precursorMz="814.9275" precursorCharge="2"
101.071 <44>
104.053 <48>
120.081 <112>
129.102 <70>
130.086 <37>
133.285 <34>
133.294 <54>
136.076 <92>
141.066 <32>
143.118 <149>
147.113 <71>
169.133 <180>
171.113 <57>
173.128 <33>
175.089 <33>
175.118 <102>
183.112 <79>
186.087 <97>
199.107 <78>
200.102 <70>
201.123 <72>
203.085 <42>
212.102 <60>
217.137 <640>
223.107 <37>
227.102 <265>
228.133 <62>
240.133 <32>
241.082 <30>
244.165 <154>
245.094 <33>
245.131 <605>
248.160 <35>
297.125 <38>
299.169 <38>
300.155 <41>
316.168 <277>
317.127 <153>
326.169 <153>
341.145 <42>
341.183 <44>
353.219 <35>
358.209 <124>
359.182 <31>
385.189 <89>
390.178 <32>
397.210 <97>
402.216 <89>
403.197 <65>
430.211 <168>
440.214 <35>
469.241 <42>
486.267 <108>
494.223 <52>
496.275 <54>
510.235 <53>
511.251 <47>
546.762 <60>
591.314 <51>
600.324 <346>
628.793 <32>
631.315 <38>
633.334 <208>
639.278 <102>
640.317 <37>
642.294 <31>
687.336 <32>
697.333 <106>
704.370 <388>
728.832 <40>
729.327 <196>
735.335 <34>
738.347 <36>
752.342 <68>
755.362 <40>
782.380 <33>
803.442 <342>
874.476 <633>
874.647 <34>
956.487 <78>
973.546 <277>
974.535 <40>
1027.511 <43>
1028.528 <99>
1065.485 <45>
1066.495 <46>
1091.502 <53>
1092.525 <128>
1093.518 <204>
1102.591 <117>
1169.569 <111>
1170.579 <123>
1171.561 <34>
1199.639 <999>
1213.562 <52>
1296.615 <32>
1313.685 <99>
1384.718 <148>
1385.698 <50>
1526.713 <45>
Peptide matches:
1) IMANPEVAVAFQNPK | firm
Modified residues: none; Elemental formula: C73H117N19O21S; Cleavages seen: 13 of 14
Assignments: 1199.639 [y11]; 217.137 [a2]; 874.476 [y8]; 245.131 [b2]; 704.370 [y6]; 600.324 [y11++]; 803.442 [y7]; 316.168 [b3]; 973.546 [y9]; 227.102 [PE internal]; 633.334 [y5]; 430.211 [b4]; 244.165 [y2]; 317.127 [MAN internal]; 326.169 [PEV internal]; 143.118 [VA-CO internal]; 1384.718 [y13]; 358.209 [y3]; 1102.591 [y10]; 120.081 [Imm-F]; 486.267 [y4]; 639.278 [b6-NH3]; 1313.685 [y12]; 186.087 [AN internal]; 397.210 [PEVA internal]; 402.216 [a4]; 199.107 [PE-CO internal]; 147.113 [y1]; 129.102 [y1-H2O]; 212.102 [NP internal]; 171.113 [VA internal]; 496.275 [PEVAV internal]; 510.235 [b5-NH3]; 591.314 [y11-H2O++]; 1385.698 [b13]; 104.053 [Imm-M]; 341.183 [y3-NH3]; 101.071 [Imm-Q]; 203.085 [MA internal]; 469.241 [y4-NH3]; 341.145 [NPE internal]; 300.155 [EVA internal]; 130.086 [y1-NH3]; 738.347 [b7-NH3]; 440.214 [NPEV internal]; 175.089 [MA-CO internal]; 390.178 [FQN internal]

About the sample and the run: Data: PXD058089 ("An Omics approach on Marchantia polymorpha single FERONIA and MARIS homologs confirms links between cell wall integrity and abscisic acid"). Sample from Marchantia polymorpha. Recorded for this sample: run type: fraction series; material: thallus with rhizoids; pooled conditions: Tak-1, Tak-2, Mpfer-1, Mpmri-1; extract: strong cation exchange fractionation; fraction: SCX fraction 5. Enzyme: trypsin. Instrument: Q Exactive Plus (fragmentation by HCD).